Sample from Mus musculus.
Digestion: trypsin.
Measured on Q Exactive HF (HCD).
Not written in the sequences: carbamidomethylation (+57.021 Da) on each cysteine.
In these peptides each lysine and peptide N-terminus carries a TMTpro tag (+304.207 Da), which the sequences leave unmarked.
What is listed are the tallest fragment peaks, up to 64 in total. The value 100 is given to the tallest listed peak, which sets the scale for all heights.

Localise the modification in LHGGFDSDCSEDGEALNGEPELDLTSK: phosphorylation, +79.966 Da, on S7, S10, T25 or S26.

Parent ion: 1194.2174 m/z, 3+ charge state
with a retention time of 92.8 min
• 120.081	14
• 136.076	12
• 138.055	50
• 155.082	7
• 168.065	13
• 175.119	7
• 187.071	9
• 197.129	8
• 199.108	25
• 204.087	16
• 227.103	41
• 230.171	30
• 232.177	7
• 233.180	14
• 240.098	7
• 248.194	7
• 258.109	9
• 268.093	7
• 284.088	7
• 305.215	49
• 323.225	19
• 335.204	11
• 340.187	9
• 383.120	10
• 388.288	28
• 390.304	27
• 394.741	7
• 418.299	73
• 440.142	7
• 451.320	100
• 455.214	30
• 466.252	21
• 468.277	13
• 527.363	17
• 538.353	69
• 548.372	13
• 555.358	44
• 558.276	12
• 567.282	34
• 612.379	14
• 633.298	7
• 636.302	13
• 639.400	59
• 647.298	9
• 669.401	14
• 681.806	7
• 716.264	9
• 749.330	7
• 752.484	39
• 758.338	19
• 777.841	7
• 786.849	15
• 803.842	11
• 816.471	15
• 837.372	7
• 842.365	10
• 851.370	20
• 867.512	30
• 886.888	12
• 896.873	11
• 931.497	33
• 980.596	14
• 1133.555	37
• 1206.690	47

Agreement with b8++ at 567.282, b9++ at 647.298 and b8 at 1133.555 is found for S10 but not for S7. Putting the modification on S10 matches y3 at 639.400, y4 at 752.484 and y8 at 1206.690; putting it on T25 does not. Fits S10, not S26: y2 at 538.353, y3 at 639.400 and y8 at 1206.690. The answer is S10, corresponding to LHGGFDSDCS(+79.97)EDGEALNGEPELDLTSK.

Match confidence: very strong
Assignments:
| m/z | ion |
|---|---|
| 451.320 | y1 |
| 418.299 | b1 |
| 538.353 | y2 |
| 639.400 | y3 |
| 305.215 | cleaved tag |
| 1206.690 | y8 |
| 555.358 | b2 |
| 227.103 | int EP |
| 752.484 | y4 |
| 1133.555 | b8 |
| 567.282 | b8++ |
| 931.497 | b6 |
| 867.512 | y5 |
| 455.214 | int PELD |
| 390.304 | a1 |
| 199.108 | int EP-CO |
| 466.252 | b6++ |
| 527.363 | a2 |
| 816.471 | b5 |
| 612.379 | b3 |
| 120.081 | immonium F |
| 669.401 | b4 |
| 980.596 | y6 |
| 558.276 | b8-H2O++ |
| 803.842 | b12-H3PO4++ |
| 896.873 | b14-H3PO4++ |
| 335.204 | b4++ |
| 187.071 | int GE |
| 340.187 | int PEL |
| 647.298 | b9++ |
| 258.109 | int GEA |
| 681.806 | b10-H3PO4++ |
| 240.098 | int GEA-H2O |